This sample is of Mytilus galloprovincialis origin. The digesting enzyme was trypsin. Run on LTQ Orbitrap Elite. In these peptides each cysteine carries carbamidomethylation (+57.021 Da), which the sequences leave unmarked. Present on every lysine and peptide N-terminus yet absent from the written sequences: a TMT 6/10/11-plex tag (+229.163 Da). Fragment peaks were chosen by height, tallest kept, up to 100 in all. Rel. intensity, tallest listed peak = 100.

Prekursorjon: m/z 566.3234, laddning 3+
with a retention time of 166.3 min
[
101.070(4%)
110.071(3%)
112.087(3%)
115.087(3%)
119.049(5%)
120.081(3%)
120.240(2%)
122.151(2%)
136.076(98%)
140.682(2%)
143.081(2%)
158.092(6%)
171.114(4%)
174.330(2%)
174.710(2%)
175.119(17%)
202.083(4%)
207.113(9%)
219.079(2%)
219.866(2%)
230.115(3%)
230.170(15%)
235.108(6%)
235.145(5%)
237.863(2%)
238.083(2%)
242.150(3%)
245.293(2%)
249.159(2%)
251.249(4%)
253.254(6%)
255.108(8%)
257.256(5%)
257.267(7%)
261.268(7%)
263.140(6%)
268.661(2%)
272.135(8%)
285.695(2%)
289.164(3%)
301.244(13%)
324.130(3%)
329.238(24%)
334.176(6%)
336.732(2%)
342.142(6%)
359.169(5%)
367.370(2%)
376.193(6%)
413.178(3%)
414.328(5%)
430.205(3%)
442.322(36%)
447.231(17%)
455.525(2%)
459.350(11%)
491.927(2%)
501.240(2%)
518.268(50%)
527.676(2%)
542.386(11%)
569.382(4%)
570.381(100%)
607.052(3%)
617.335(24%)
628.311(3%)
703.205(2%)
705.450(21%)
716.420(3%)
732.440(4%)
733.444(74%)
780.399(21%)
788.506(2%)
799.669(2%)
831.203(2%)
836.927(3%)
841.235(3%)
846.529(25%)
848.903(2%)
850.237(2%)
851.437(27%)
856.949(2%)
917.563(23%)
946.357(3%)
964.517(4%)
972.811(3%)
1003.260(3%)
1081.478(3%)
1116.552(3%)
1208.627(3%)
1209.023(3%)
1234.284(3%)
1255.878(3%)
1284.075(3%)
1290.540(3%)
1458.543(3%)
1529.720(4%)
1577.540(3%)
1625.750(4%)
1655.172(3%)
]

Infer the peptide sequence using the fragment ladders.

The precursor appears at m/z 566.3234 with charge 3+; its neutral mass is 1695.948 Da.

y series, read from the C-terminus, starting from water plus a proton (19.018):
y1 175.119: +156.101 = R
y2 289.164: +114.045 = N
y3 376.193: +87.029 = S
y4 447.231: +71.038 = A
y5 518.268: +71.037 = A
y6 617.335: +99.067 = V
y7 780.399: +163.064 = Y
y8 851.437: +71.038 = A
y9 964.517: +113.080 = L/I
Intact peptide (MH+) less the final y ion: 732.44 = a stretch of undetermined residues

b ladder, starting at 1.007 for a proton, read from the N-terminus:
b1 329.238: +328.231 = V with the terminal +229.16
b2 442.322: +113.084 = L/I
b3 570.381: +128.059 = Q
b4 733.444: +163.063 = Y
b5 846.529: +113.085 = L/I
b6 917.563: +71.034 = A

Calculated mass 1695.951 Da; matched peptide VIQYLAYVAASNR. These steps cannot tell L from I.

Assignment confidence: 0.99
What each peak is: {"175.119": "y1", "289.164": "y2", "376.193": "y3", "447.231": "y4", "518.268": "y5", "617.335": "y6", "780.399": "y7", "851.437": "y8", "964.517": "y9", "329.238": "b1", "442.322": "b2", "570.381": "b3", "733.444": "b4", "846.529": "b5", "917.563": "b6", "158.092": "y1-NH3", "272.135": "y2-NH3", "359.169": "y3-NH3", "430.205": "y4-NH3", "501.240": "y5-NH3", "716.420": "b4-NH3", "301.244": "a1", "414.328": "a2", "542.386": "a3", "705.450": "a4", "115.087": "int. AA-CO", "143.081": "int. AA", "171.114": "int. VA", "202.083": "int. SN", "207.113": "int. AY-CO", "230.115": "int. AAS", "235.108": "int. AY", "235.145": "int. YV-CO", "242.150": "int. IQ", "263.140": "int. YV", "334.176": "int. AYV", "101.070": "immonium Q", "112.087": "immonium R-NH3", "136.076": "immonium Y", "230.170": "intact tag"}